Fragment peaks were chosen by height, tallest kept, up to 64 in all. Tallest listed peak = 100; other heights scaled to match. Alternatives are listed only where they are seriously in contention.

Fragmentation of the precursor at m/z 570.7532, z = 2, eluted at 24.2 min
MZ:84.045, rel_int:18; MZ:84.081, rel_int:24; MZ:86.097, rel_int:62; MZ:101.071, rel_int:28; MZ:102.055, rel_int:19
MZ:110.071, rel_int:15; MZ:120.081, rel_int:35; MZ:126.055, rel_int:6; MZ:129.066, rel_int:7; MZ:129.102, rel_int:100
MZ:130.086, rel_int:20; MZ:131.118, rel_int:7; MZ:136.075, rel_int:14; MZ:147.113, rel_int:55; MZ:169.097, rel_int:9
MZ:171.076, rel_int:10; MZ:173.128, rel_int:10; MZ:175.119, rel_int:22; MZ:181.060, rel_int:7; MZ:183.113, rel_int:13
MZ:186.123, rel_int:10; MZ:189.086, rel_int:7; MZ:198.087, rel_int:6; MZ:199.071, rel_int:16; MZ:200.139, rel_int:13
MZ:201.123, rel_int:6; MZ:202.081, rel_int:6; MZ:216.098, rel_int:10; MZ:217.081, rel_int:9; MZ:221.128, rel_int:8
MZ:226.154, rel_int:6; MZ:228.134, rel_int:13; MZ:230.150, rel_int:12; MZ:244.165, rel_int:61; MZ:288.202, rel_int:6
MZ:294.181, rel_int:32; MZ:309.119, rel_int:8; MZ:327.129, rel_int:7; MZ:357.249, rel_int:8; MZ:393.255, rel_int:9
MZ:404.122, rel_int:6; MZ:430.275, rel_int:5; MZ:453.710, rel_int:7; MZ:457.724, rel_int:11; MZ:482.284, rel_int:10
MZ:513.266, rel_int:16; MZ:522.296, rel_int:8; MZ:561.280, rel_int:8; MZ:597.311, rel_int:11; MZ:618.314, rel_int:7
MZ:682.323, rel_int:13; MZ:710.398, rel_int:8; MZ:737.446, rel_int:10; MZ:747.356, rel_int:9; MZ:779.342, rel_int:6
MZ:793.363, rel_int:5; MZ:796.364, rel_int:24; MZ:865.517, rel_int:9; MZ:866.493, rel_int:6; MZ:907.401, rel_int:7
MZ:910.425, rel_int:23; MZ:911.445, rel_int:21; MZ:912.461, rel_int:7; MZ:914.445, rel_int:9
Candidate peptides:
1. ESQNC[+57.0215]EVFK, firm
PTMs: carbamidomethylation on C5; Molecular formula: C47H73N13O18S; Monoisotopic mass: 1139.4917 Da; Error: +0.1 ppm; Bond coverage: 6 of 8
Assignments: {"147.113": "y1", "294.181": "y2", "522.296": "y4", "682.323": "y5", "796.364": "y6", "217.081": "b2", "129.102": "y1-H2O", "130.086": "y1-NH3", "779.342": "y6-NH3", "907.401": "y7-NH3", "453.710": "y7-H2O++", "199.071": "b2-H2O", "327.129": "b3-H2O", "102.055": "a1", "189.086": "a2", "404.122": "int NC[+57.0215]E", "84.045": "E-H2O immonium", "84.081": "K-NH3 immonium", "101.071": "Q immonium", "120.081": "F immonium"}

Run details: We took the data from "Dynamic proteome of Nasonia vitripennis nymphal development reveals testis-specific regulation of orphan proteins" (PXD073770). Species sampled: Nasonia vitripennis. The peptides come from proteins digested with trypsin. Measured on Q Exactive HF.